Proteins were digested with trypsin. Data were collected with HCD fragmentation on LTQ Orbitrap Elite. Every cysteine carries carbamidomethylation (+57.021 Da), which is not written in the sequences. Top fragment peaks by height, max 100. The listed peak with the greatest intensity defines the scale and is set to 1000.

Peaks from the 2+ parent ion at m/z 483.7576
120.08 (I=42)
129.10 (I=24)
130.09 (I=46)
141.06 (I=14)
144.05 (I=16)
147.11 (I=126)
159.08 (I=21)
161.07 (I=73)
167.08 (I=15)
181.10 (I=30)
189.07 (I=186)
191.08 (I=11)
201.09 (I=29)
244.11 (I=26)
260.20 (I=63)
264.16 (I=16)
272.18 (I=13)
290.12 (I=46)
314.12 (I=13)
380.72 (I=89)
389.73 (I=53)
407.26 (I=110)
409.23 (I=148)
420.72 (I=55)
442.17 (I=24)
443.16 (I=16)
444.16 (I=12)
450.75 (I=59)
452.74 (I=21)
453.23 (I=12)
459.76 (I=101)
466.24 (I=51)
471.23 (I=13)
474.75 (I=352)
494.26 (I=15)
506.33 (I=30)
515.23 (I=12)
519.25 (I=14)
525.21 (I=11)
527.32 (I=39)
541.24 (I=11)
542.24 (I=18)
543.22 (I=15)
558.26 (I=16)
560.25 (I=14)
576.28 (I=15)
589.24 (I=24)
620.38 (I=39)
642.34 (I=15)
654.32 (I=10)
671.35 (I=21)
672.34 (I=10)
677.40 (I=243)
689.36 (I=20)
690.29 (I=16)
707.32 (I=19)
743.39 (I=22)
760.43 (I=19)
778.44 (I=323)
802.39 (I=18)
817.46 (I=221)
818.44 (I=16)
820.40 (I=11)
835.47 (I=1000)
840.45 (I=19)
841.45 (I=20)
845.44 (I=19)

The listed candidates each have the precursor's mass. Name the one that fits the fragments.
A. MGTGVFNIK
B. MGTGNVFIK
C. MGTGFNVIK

Candidate B: MGTGNVFIK. Matched ions (b and y): 11 for A, 14 for B and 11 for C.

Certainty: confident, 99%
Ions assigned:
- y8, 835.47
- p-H2O^2+, 474.75
- y7, 778.44
- y6, 677.40
- y8-H2O, 817.46
- b2, 189.07
- y8-H2O^2+, 409.23
- y1, 147.11
- y3, 407.26
- y7-H2O^2+, 380.72
- a2, 161.07
- y2, 260.20
- y7^2+, 389.73
- b3, 290.12
- y1-NH3, 130.09
- immonium F, 120.08
- y5, 620.38
- y4, 506.33
- y1-H2O, 129.10
- internal GT, 159.08
- b7, 707.32
- y7-H2O, 760.43
- b6-H2O, 542.24
- b8-H2O, 802.39
- y8-NH3, 818.44
- b7-NH3, 690.29
- b6-NH3, 543.22
- internal GT-H2O, 141.06
- b6, 560.25
- b8, 820.40